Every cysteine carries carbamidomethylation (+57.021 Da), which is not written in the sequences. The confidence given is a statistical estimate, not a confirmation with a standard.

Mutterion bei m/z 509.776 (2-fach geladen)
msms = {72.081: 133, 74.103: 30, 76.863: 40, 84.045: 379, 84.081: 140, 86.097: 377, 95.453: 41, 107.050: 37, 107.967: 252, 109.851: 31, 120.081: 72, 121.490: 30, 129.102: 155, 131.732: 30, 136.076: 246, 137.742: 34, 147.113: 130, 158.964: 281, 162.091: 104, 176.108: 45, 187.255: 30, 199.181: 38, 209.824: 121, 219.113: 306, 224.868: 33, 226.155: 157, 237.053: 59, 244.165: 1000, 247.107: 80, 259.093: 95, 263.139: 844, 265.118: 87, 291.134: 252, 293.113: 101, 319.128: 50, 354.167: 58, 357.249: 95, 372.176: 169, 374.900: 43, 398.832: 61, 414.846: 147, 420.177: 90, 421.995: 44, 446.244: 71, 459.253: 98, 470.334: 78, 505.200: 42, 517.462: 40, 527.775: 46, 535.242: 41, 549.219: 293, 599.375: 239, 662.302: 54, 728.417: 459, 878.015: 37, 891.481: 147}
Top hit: GM[+15.9949]IACIIPK
Estimated confidence: 95%
PTMs: oxidation on M2
Molecular formula: C44H79N11O12S2
Explained intensity: 30%
Bonds covered: 4 of 8
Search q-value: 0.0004
Protein's organism: Nitrososphaera viennensis
Neutral mass: 1017.537 Da
Stretches of unproven order: G1-C5
Peak identities: 84.081 K-NH3 immonium, 86.097 L/I immonium, 129.102 y1-H2O+, 147.113 y1+, 226.155 y2-H2O+, 244.165 y2+, 357.249 y3+, 470.334 y4+, 549.219 b5+, 662.302 b6+

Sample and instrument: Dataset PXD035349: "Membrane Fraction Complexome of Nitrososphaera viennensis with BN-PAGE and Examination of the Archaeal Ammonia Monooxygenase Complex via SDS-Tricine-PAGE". The biological source of the sample is Nitrososphaera viennensis EN76. Sample conditions: strain: EN76; material: membrane fraction; medium: freshwater medium with ammonium chloride and pyruvate; setting: continuous bioreactor culture; extract: n-dodecyl-beta-D-maltoside solubilised membrane proteins, gel bands. Protease: trypsin. Acquisition instrument: Q Exactive HF. Fragment peaks have been charge-reduced to 1+ wherever their charge could be determined.